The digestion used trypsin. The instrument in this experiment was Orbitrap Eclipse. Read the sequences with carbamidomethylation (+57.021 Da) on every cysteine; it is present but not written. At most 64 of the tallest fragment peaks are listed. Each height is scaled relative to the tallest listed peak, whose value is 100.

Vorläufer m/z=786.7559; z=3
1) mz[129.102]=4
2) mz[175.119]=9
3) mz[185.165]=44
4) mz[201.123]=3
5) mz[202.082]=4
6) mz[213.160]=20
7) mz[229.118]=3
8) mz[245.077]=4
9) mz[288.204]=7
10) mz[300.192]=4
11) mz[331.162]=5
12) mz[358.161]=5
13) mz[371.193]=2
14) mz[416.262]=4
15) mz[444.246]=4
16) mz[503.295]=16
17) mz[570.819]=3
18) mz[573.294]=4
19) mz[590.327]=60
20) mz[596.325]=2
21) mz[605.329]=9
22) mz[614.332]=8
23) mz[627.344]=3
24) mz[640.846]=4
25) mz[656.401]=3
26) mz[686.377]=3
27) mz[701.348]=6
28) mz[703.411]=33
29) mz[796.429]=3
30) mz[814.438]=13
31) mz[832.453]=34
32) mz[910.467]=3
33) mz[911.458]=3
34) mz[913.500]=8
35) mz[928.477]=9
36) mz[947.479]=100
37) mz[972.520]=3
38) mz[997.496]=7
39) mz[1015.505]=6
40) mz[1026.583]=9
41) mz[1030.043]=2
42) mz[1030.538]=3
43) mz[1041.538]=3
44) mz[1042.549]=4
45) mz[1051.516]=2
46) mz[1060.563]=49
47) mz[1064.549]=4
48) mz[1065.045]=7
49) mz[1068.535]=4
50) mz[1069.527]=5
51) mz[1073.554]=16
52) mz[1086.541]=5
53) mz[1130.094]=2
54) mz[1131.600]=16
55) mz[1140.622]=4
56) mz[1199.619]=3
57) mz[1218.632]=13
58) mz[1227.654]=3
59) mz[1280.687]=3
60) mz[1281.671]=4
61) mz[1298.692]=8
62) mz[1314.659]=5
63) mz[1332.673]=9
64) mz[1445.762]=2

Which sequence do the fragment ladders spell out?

In neutral form, the 3+ precursor at m/z 786.7559 has a mass of 2357.246 Da.

The y-ion series, read from the C-terminus, with a start of 19.018 (water plus a proton):
y1 175.119: +156.101 = R
y2 288.204: +113.085 = L/I
y3 416.262: +128.058 = Q
y4 503.295: +87.033 = S
y5 590.327: +87.032 = S
y6 703.411: +113.084 = L/I
y7 832.453: +129.042 = E
y8 947.479: +115.026 = D
y9 1060.563: +113.084 = L/I
y10 1131.600: +71.037 = A
y11 1218.632: +87.032 = S
y12 1332.673: +114.041 = N
y13 1445.762: +113.089 = L/I
Subtract the last y ion from the whole peptide (MH+): 912.49 = an unresolved gap

b ladder as read from the N-terminus, with a proton (1.007) as the base:
b2 213.160: +212.153 = a mass that would fit L/I + V
b3 300.192: +87.032 = S
b ion 656.401: +356.209 = an unresolved gap
b ion 913.500: +257.099 = a mass that would fit A + W, or C(+57.02) + P, or E + Q
b ion 1026.583: +113.083 = L/I
b ion 1140.622: +114.039 = N
b ion 1227.654: +87.032 = S
b ion 1298.692: +71.038 = A

These singly charged ions give only part of the sequence: (212.153 Da)S(356.209 Da)(257.099 Da)LNSALDELSSQLR. I and L are not distinguished.

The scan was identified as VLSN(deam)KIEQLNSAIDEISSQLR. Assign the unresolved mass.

212.153 Da is VL, whose residues add up to 212.152.
356.209 Da is N(deam)KI, whose residues add up to 356.206.
257.099 Da is EQ, whose residues add up to 257.101.
Peptide mass: 2357.244 Da (calculated).

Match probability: 98%
Peak labels: y1 = 175.12, a2 = 185.17, int. LS = 201.12, int. NS = 202.08, b2 = 213.16, int. ID = 229.12, int. DE = 245.08, y2 = 288.20, b3 = 300.19, int. SN(deam)K = 331.16, int. IDE = 358.16, int. IEQ = 371.19, y3 = 416.26, int. LSN(deam)K = 444.25, y4 = 503.30, b10++ = 570.82, y5-NH3 = 573.29, y5 = 590.33, b11-H2O++ = 605.33, b11++ = 614.33, b12-H2O++ = 640.85, b6 = 656.40, y6-NH3 = 686.38, y6 = 703.41, y7-H2O = 814.44, y7 = 832.45, b8 = 913.50, b17++ = 928.48, y8 = 947.48, y17++ = 972.52, b9 = 1026.58, y18++ = 1030.04, y18++ isotope = 1030.54, y9-H2O = 1042.55, y9 = 1060.56, y19-H2O++ = 1064.55, y19-NH3++ = 1065.05, y19++ = 1073.55, y20++ = 1130.09, y10 = 1131.60, b10 = 1140.62, y11 = 1218.63, b11 = 1227.65, b12-H2O = 1280.69, b12-NH3 = 1281.67, b12 = 1298.69, y12-H2O = 1314.66, y12 = 1332.67, y13 = 1445.76